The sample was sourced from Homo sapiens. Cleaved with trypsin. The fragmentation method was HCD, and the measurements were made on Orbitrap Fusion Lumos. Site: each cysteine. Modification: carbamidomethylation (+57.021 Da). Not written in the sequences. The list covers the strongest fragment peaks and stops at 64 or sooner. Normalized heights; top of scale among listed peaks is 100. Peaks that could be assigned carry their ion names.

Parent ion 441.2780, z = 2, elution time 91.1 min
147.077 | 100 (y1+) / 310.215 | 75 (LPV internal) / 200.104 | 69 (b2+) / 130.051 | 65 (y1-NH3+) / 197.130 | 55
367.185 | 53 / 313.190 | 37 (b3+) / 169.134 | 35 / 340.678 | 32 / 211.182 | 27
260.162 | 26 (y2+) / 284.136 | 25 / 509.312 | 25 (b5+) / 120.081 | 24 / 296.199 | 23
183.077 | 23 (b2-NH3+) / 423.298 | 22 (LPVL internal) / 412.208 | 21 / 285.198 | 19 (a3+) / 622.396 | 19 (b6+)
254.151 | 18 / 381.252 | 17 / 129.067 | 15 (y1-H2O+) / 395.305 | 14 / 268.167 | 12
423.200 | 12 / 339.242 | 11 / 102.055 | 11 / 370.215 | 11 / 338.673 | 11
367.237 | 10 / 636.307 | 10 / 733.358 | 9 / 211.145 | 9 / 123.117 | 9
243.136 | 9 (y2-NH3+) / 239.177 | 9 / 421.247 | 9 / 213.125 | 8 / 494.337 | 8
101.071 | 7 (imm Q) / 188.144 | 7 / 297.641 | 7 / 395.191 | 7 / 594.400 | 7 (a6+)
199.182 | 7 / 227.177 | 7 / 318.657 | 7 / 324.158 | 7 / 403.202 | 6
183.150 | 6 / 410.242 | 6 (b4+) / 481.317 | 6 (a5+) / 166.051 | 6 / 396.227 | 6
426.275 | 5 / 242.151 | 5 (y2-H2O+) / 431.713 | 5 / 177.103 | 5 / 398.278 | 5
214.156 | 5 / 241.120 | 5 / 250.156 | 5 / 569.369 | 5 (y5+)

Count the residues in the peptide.
The peptide has 8 residues.

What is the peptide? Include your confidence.
- AQLPVLLQ [very high, 99%]

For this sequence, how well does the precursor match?
Taking 441.2764 as the calculated m/z, the error equals +3.7 ppm.